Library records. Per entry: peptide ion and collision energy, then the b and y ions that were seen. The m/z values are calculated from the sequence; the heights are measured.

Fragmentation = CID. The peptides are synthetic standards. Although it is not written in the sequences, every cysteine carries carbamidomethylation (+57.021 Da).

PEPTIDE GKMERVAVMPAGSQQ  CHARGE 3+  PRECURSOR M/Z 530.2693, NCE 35
147.0764	1	y(1)+
159.0857	1	b(3)++
186.1237	1	b(2)+
275.1350	1	y(2)+
301.6576	1	b(5)++
317.1642	1	b(3)+
351.1918	1	b(6)++
362.1670	1	y(3)+
386.7104	1	b(7)++
419.1885	1	y(4)+
436.2446	5	b(8)++
446.2068	1	b(4)+
490.2256	1	y(5)+
501.7648	17	b(9)++
550.2912	1	b(10)++
572.3006	1	y(11)++
585.8098	7	b(11)++
587.2784	6	y(6)+
602.3079	1	b(5)+
614.3205	11	b(12)++
636.8219	1	y(12)++
657.8365	12	b(13)++
701.3763	1	b(6)+
702.3421	1	y(13)++
718.3188	2	y(7)+
721.8658	100	b(14)++
766.3896	1	y(14)++
772.4134	1	b(7)+
817.3873	1	y(8)+
871.4818	1	b(8)+
888.4244	1	y(9)+
987.4928	1	y(10)+
1002.5223	1	b(9)+
1143.5939	1	y(11)+
1227.6337	1	b(12)+
1314.6656	1	b(13)+

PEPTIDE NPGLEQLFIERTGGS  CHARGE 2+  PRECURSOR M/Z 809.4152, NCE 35
269.1244	4	b(3)+
321.1405	4	y(4)+
360.1878	1	y(7)++
382.2085	6	b(4)+
477.2416	35	y(5)+
490.2640	1	y(9)++
511.2511	9	b(5)+
554.2933	1	y(10)++
606.2842	55	y(6)+
618.8146	1	y(11)++
639.3097	10	b(6)+
649.3486	20	b(11)++
675.3566	2	y(12)++
699.8724	39	b(12)++
703.8674	17	y(13)++
719.3682	69	y(7)+
728.3832	16	b(13)++
752.3937	100	b(7)+
756.8939	21	b(14)++
866.4366	78	y(8)+
899.4622	27	b(8)+
979.5208	34	y(9)+
1012.5462	26	b(9)+
1107.5793	27	y(10)+
1141.5887	19	b(10)+
1236.6219	33	y(11)+
1297.6899	18	b(11)+
1349.7059	9	y(12)+
1398.7375	2	b(12)+
1406.7274	6	y(13)+
1455.7590	1	b(13)+
1503.7802	1	y(14)+
1512.7805	1	b(14)+

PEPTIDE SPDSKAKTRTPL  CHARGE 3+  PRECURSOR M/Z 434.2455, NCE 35
132.1019	1	y(1)+
185.0921	9	b(2)+
229.1547	2	y(2)+
258.1266	1	b(5)++
294.1792	1	y(5)++
300.1190	4	b(3)+
330.2024	1	y(3)+
357.6927	10	b(7)++
358.2267	10	y(6)++
387.1510	2	b(4)+
393.7452	6	y(7)++
408.2165	2	b(8)++
457.7927	2	y(8)++
486.2671	3	b(9)++
486.3035	3	y(4)+
501.3087	31	y(9)++
515.2460	2	b(5)+
536.7909	3	b(10)++
558.8222	100	y(10)++
585.3173	2	b(11)++
586.2831	5	b(6)+
587.3511	14	y(5)+
607.3486	27	y(11)++
714.3781	2	b(7)+
715.4461	2	y(6)+
786.4832	2	y(7)+
815.4258	1	b(8)+
914.5782	1	y(8)+

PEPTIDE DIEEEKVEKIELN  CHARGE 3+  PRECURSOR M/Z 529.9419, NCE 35
229.1183	22	b(2)+
246.1448	4	y(2)+
358.1609	2	b(3)+
373.2082	2	y(6)++
375.1874	2	y(3)+
422.7424	3	y(7)++
486.7296	15	b(8)++
486.7899	15	y(8)++
487.2035	8	b(4)+
488.2715	3	y(4)+
551.3112	2	y(9)++
607.3192	9	b(10)++
615.8325	10	y(10)++
616.2460	11	b(5)+
616.3665	11	y(5)+
671.8405	44	b(11)++
680.3538	100	y(11)++
728.3825	27	b(12)++
736.8958	2	y(12)++
744.3410	4	b(6)+
745.4091	4	y(6)+
843.4094	1	b(7)+
844.4775	2	y(7)+
972.4520	2	b(8)+
972.5724	2	y(8)+
1100.5470	1	b(9)+
1101.6150	1	y(9)+

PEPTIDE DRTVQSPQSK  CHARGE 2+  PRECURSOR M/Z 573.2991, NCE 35
234.1448	7	y(2)+
272.1353	4	b(2)+
344.1747	3	b(6)++
362.2034	1	y(3)+
373.1830	3	b(3)+
387.2112	3	y(7)++
392.7010	6	b(7)++
459.2562	25	y(4)+
472.2514	4	b(4)+
515.7856	100	y(9)++
546.2882	43	y(5)+
600.3100	26	b(5)+
674.3468	10	y(6)+
687.3420	20	b(6)+
773.4152	3	y(7)+
784.3948	2	b(7)+
874.4629	8	y(8)+
912.4534	15	b(8)+
999.4854	16	b(9)+

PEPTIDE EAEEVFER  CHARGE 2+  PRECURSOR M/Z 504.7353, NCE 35
175.1190	7	y(1)+
201.0870	1	b(2)+
275.6528	1	y(4)++
304.1616	21	y(2)+
330.1296	2	b(3)+
340.1741	2	y(5)++
404.6954	3	y(6)++
440.2140	1	y(7)++
451.2299	100	y(3)+
459.1722	2	b(4)+
550.2984	36	y(4)+
558.2406	3	b(5)+
679.3409	14	y(5)+
705.3090	1	b(6)+
808.3835	6	y(6)+
834.3516	1	b(7)+
879.4207	1	y(7)+

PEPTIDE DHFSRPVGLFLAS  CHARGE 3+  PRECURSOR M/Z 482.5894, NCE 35
177.0870	2	y(2)+
244.1004	1	b(4)++
253.0931	8	b(2)+
290.1711	1	y(3)+
322.1510	2	b(5)++
400.1616	3	b(3)+
420.2116	1	b(7)++
437.2395	2	y(4)+
487.1936	1	b(4)+
505.2643	5	b(9)++
523.8033	1	y(10)++
550.3235	1	y(5)+
578.7985	38	b(10)++
597.3375	1	y(11)++
607.3450	2	y(6)+
635.3406	88	b(11)++
643.2947	1	b(5)+
670.8591	100	b(12)++
706.4134	1	y(7)+
740.3475	1	b(6)+
803.4662	1	y(8)+
839.4158	1	b(7)+
896.4373	1	b(8)+
1009.5214	1	b(9)+
1156.5898	1	b(10)+
1269.6738	1	b(11)+

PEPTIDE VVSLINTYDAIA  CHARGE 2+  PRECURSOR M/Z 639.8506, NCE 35
199.1441	2	b(2)+
203.1390	1	y(2)+
274.1761	1	y(3)+
286.1761	1	b(3)+
389.2031	3	y(4)+
399.2602	3	b(4)+
512.3442	20	b(5)+
552.2664	9	y(5)+
626.3872	8	b(6)+
653.3141	5	y(6)+
727.4349	4	b(7)+
767.3570	17	y(7)+
880.4411	6	y(8)+
890.4982	5	b(8)+
993.5251	1	y(9)+
1005.5251	4	b(9)+
1076.5623	100	b(10)+
1080.5571	2	y(10)+
1189.6464	2	b(11)+

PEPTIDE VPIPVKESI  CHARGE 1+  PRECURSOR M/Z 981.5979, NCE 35
310.2125	1	b(3)+
348.1765	1	y(3)+
407.2653	2	b(4)+
476.2715	16	y(4)+
506.3337	6	b(5)+
575.3399	1	y(5)+
634.4286	15	b(6)+
672.3926	100	y(6)+
763.4713	12	b(7)+
785.4767	7	y(7)+
850.5033	23	b(8)+
882.5295	6	y(8)+

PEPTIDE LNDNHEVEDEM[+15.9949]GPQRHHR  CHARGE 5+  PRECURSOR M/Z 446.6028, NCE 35
156.5926	3	y(2)++
175.1190	23	y(1)+
202.4508	4	y(4)+++
225.1220	3	y(3)++
228.1343	36	b(2)+
245.1370	10	y(5)+++
277.4879	19	y(6)+++
296.4951	12	y(7)+++
297.6352	9	b(5)++
303.1726	6	y(4)++
312.1779	6	y(2)+
343.1612	23	b(3)+
345.5069	100	y(8)+++
362.1565	19	b(6)++
367.2019	14	y(5)++
388.5211	93	y(9)+++
411.6907	20	b(7)++
415.7282	75	y(6)++
426.8634	93	y(10)+++
449.2368	2	y(3)+
469.8776	32	y(11)+++
476.2120	19	b(8)++
502.9004	67	y(12)+++
517.7567	78	y(8)++
533.7255	86	b(9)++
545.9146	14	y(13)+++
582.2780	29	y(9)++
591.6009	10	y(14)+++
594.2567	6	b(15)+++
594.2631	6	b(5)+
598.2467	29	b(10)++
605.3379	5	y(4)+
629.6152	28	y(15)+++
639.7914	95	y(10)++
639.9430	95	b(16)+++
667.9575	32	y(16)+++
671.7644	26	b(11)++
685.6293	2	b(17)+++
700.2751	5	b(12)++
704.3127	40	y(11)++
705.9718	4	y(17)+++
723.3057	2	b(6)+
733.3965	1	y(5)+
753.8470	3	y(12)++
818.3682	3	y(13)++
822.3741	7	b(7)+
886.8977	1	y(14)++
887.4707	1	y(7)+
890.8814	1	b(15)++
943.9192	1	y(15)++
951.4166	3	b(8)+
1058.4541	1	y(17)++
1066.4436	2	b(9)+